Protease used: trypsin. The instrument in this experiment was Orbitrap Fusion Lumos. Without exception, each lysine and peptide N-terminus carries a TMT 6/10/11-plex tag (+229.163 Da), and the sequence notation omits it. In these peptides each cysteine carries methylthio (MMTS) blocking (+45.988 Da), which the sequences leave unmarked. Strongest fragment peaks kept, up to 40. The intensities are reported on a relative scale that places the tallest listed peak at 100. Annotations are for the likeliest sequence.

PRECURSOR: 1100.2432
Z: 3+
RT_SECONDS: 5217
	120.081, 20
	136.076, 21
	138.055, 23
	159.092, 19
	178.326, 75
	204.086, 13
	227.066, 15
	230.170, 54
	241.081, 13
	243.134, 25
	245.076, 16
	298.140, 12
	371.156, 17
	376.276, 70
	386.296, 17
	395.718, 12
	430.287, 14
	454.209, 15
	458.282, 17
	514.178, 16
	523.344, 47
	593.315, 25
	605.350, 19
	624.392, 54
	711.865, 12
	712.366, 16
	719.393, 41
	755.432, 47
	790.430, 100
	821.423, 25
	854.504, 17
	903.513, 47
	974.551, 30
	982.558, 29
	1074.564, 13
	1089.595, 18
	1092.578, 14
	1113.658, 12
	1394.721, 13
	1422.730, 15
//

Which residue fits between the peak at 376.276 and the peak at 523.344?
It works out to 147.068, which fits phenylalanine (F) (residue mass 147.068).

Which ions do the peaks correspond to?
y1 +K 376.276, y2 +F 523.344, y3 +T 624.392, y4 +M 755.432, y5 +V 854.504, y6 +Q 982.558, b2 +DL 458.282, b3 +F 605.350, b4 +N 719.393, b5 +A 790.430, b6 +I 903.513, b7 +A 974.551, b11 1422.730, a2 430.287, a11 1394.721, imm(F) 120.081, imm(Y) 136.076, imm(W) 159.092, tag ion 230.170

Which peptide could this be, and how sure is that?
DLFNAIANGNYPSWTFYIQVMTFK - 99%

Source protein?
Catalase (Cat, P24270), residues 264 to 287.

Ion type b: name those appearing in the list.
b2, b3, b4, b5, b6, b7 and b11.

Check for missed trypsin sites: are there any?
None present.

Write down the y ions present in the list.
y1, y2, y3, y4, y5 and y6.